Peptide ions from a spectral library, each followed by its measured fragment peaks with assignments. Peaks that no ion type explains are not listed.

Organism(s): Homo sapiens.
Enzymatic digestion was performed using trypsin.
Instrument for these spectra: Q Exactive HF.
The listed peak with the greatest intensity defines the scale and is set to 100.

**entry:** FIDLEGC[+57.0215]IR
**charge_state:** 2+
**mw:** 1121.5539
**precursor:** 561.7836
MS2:
    158.092(7) <y1-NH3>
    175.120(27) <y1>
    215.138(14) <internal LE-CO>
    233.166(100) <a2>
    243.132(6) <internal LE>
    261.158(15) <b2>
    271.177(6) <y2-NH3>
    288.202(9) <y2>
    376.182(24) <b3>
    505.250(45) <y4>
    634.302(33) <y5>
    747.374(37) <y6>
    862.398(88) <y7>
    975.478(9) <y8>
Estimated confidence: high